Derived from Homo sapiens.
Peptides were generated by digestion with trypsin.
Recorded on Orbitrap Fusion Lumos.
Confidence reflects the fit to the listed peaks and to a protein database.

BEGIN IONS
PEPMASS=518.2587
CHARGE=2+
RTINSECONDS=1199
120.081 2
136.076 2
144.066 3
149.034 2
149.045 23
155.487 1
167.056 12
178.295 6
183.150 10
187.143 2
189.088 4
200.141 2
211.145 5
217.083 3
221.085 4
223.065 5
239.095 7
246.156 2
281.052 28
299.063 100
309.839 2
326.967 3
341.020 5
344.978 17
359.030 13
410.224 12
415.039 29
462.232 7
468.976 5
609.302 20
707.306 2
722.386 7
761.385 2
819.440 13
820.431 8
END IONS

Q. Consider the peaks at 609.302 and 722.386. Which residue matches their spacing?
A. The gap amounts to 113.084; the matching residue is leucine or isoleucine (L/I) at residue mass 113.084.

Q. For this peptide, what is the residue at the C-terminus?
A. Arginine, R.

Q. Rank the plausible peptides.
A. DTPLFSEAR (almost certain, 99%)

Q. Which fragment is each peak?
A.
  120.081 F immonium
  189.088 a2
  217.083 b2
  246.156 y2
  410.224 y7²⁺
  462.232 y4
  609.302 y5
  722.386 y6
  819.440 y7

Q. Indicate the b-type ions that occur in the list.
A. b2.

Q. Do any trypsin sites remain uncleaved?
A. Zero.

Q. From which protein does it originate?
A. Acetyl-CoA carboxylase 2 (ACACB, O00763), residues 1395 to 1403.